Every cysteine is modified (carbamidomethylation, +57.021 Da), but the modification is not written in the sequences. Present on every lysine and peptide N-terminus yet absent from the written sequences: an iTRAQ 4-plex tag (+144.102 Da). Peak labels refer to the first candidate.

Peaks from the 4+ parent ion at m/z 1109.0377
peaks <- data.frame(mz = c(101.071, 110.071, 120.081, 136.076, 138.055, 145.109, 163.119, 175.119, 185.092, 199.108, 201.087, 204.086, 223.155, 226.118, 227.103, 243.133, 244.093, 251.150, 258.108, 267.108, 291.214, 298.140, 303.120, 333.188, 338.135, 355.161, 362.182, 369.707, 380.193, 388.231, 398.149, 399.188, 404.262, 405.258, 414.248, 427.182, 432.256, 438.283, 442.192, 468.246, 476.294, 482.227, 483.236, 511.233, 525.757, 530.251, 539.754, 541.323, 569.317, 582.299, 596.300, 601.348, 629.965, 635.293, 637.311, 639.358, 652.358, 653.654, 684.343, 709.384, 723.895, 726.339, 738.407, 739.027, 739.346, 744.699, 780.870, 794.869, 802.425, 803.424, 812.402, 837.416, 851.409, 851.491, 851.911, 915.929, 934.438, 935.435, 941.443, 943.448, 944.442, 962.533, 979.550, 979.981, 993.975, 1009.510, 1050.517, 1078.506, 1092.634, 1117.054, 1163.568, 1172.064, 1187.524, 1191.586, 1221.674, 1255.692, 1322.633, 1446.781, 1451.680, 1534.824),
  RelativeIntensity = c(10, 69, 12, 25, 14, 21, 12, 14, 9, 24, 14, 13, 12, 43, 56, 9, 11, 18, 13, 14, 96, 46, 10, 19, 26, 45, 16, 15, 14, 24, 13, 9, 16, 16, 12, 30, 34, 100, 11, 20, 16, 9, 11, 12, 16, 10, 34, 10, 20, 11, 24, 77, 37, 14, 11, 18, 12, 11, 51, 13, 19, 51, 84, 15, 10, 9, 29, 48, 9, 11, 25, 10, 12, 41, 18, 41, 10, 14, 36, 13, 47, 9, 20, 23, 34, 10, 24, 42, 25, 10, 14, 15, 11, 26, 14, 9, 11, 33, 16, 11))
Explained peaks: 291.214 y1 | 438.283 y2 | 601.348 y3 | 738.407 y4 | 369.707 y4++ | 851.491 y5 | 979.550 y6 | 1092.634 y7 | 1221.674 y8 | 1446.781 y10 | 723.895 y10++ | 333.188 b2 | 432.256 b3 | 569.317 b4 | 684.343 b5 | 812.402 b6 | 941.443 b7 | 1078.506 b8 | 539.754 b8++ | 1191.586 b9 | 596.300 b9++ | 1322.633 b10 | 1451.680 b11 | 726.339 b11++ | 794.869 b12++ | 530.251 b12+++ | 851.409 b13++ | 915.929 b14++ | 944.442 b15++ | 629.965 b15+++ | 993.975 b16++ | 1050.517 b17++ | 739.027 b18+++ | 1172.064 b19++ | 962.533 y6-NH3 | 414.248 b3-H2O | 935.435 b15-H2O++ | 404.262 a3 | 541.323 a4 | 185.092 int. SP | 199.108 int. PE-CO | 201.087 int. EA | 223.155 int. HI-CO | 226.118 int. QP | 227.103 int. PE | 243.133 int. LE | 244.093 int. DQ | 251.150 int. HI | 258.108 int. QE | 267.108 int. EH | 298.140 int. PEA | 355.161 int. QPE | 362.182 int. EHI-H2O | 380.193 int. EHI | 398.149 int. MEH | 427.182 int. PEAE | 442.192 int. SPQE | 468.246 int. PQEL | 511.233 int. EHIM | 709.384 int. PQELQL | 101.071 Q immonium | 110.071 H immonium | 120.081 F immonium | 136.076 Y immonium | 145.109 intact tag | 851.911 b13++ M+1
Best candidate: STVHDQEHIMEHLEGVIDQPEAEMSPQELQLHYFK
ID confidence: very high
Could also be: none in contention
PTMs: only the fixed ones | Chemical formula: C189[13C]6H298N50[15N]2O62S2 | Mass error: -2.9 ppm | Matched intensity: 80% | Cleavages seen: 27 of 34 | Protein match: Multiple coagulation factor deficiency protein 2 homolog (Mcfd2, Q8K5B2) | Species: Mus musculus | Residues whose order the peaks leave open: S1-T2, P20-S25, P26-Q27

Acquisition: Material from Mus musculus was analysed. Sample details: material: sperm; itraq mix: Cmtm4 knockout and wild type. The protease used was trypsin. The instrument was Q Exactive.